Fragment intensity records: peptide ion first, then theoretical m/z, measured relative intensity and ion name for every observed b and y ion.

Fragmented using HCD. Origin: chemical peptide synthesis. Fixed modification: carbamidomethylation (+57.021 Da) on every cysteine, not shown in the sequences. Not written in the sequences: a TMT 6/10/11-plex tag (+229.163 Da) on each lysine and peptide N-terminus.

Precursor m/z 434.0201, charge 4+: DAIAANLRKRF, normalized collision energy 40
[
(166.086 0.09) y1
(316.882 0.01) y5+++
(322.187 0.02) y2
(340.226 0.02) y3++
(345.197 0.49) b1
(402.254 0.02) y8+++
(416.234 1.00) b2
(439.949 0.01) y9+++
(463.628 0.05) y10+++
(471.298 0.06) b9+++
(523.331 0.15) b10+++
(527.814 0.01) b8++
(529.318 0.45) b3
(531.840 0.02) y6++
(567.359 0.04) y7++
(600.355 0.14) b4
(602.877 0.14) y8++
(659.419 0.05) y9++
(671.393 0.04) b5
(694.938 0.03) y10++
(785.435 0.01) b6
]

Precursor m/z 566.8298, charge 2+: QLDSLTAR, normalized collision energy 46
[
(175.119 1.00) y1
(246.156 0.15) y2
(347.204 0.08) y3
(358.229 0.61) b1
(460.288 0.06) y4
(471.313 0.21) b2
(547.320 0.74) y5
(586.340 0.94) b3
(662.347 0.09) y6
(673.372 0.66) b4
(775.431 0.08) y7
(786.456 0.12) b5
(887.504 0.03) b6
]

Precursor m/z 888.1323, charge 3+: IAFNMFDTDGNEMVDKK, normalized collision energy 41
[
(343.254 1.00) b1
(367.270 0.67) y2++
(376.276 0.52) y1
(414.291 0.89) b2
(424.784 0.06) y3++
(474.318 0.08) y4++
(539.838 0.12) y5++
(561.360 0.46) b3
(604.360 0.05) y6++
(661.381 0.03) y7++
(675.403 0.96) b4
(689.892 0.22) y8++
(733.534 0.45) y2
(747.405 0.02) y9++
(797.929 0.08) y10++
(806.443 0.40) b5
(848.561 0.20) y3
(855.443 0.02) y11++
(928.977 0.02) y12++
(947.629 0.14) y4
(953.512 0.13) b6
(1051.519 0.05) y14++
(1068.539 0.27) b7
(1078.669 0.10) y5
(1169.586 0.04) b8
(1207.712 0.04) y6
(1284.613 0.10) b9
(1321.755 0.02) y7
(1341.635 0.03) b10
(1378.776 0.07) y8
(1455.678 0.02) b11
(1493.803 0.03) y9
(1584.720 0.03) b12
(1594.851 0.03) y10
]